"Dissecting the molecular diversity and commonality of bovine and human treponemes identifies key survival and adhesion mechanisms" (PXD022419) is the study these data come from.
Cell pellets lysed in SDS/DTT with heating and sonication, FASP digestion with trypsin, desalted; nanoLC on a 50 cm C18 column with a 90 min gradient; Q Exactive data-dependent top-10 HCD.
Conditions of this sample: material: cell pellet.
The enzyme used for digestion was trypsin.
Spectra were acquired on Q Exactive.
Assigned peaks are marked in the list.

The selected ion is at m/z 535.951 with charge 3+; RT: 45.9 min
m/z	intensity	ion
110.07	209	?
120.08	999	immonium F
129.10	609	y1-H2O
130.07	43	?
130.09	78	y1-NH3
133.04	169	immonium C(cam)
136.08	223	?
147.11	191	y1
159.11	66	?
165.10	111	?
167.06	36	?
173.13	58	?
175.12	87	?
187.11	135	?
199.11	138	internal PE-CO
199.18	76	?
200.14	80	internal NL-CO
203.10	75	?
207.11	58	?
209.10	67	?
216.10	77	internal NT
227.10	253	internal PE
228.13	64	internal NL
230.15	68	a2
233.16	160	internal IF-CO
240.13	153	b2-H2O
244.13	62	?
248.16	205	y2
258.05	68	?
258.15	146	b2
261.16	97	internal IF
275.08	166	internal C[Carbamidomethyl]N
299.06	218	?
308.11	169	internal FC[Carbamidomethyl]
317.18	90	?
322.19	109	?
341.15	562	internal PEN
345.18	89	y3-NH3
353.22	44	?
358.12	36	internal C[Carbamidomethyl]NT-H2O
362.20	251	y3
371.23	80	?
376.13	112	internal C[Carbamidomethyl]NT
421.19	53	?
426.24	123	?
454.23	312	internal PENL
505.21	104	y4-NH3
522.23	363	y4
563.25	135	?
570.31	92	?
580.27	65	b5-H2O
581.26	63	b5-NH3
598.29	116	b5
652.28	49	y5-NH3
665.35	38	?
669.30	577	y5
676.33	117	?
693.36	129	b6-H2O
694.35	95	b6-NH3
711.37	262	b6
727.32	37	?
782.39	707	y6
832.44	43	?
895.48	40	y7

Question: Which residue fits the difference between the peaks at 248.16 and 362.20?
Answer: Gap: 114.04 | Match: asparagine (N) | Residue mass: 114.04

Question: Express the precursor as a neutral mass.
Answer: Neutral mass: 1604.831 Da; formula: (m/z − 1.00728) × 3.

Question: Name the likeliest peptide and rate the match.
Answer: EKPENLIIFC[Carbamidomethyl]NTK
Certainty: secure

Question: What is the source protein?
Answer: ATP-dependent RNA helicase RhlB (Modular protein) (FUT82_12175, A0A0B7GRH9, Treponema phagedenis), residues 241 to 253.

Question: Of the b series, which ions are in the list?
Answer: b2, b5 and b6.

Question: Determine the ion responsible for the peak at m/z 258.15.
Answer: The peak at m/z 258.15 is b2: the first 2 residues (EK), charge 1+.